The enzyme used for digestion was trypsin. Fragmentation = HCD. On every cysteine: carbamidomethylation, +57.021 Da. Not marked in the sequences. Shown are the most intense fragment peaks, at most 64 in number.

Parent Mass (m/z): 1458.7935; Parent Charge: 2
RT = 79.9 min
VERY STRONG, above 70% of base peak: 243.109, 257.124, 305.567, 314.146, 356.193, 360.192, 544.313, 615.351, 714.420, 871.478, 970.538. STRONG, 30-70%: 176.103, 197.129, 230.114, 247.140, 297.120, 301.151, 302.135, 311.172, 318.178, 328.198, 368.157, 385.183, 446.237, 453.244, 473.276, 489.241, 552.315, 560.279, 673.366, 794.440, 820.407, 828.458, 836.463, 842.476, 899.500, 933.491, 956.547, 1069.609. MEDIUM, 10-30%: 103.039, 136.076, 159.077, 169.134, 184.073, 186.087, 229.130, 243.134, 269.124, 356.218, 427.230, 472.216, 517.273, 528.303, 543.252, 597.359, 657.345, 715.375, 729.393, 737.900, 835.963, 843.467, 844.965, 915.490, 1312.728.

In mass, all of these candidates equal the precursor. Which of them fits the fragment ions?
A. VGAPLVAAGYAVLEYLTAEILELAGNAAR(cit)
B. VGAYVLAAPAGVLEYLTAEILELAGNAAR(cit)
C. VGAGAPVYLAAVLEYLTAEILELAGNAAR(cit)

C = VGAGAPVYLAAVLEYLTAEILELAGNAAR(cit). Per candidate, the matched b and y ions number 10 for A, 10 for B and 15 for C.

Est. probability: 0.90
Assignments: 136.08 = imm Y, 159.08 = y1-NH3+, 176.10 = y1+, 186.09 = GAG internal, 229.13 = y2-H2O+, 230.11 = y2-NH3+, 243.11 = AGN internal, 247.14 = y2+, 257.12 = NAA internal, 301.15 = y3-NH3+, 302.14 = TAE internal, 314.15 = AGNA internal, 318.18 = y3+, 328.20 = a5+, 356.19 = b5+, 356.22 = EIL internal, 360.19 = PVY internal, 453.24 = b6+, 472.22 = y5-NH3+, 473.28 = PVYL internal, 489.24 = y5+, 543.25 = y6-NH3+, 544.31 = PVYLA internal, 552.32 = b7+, 560.28 = y6+, 615.35 = PVYLAA internal, 673.37 = y7+, 715.38 = b8+, 828.46 = b9+, 899.50 = b10+, 915.49 = y9+, 970.54 = b11+, 1069.61 = b12+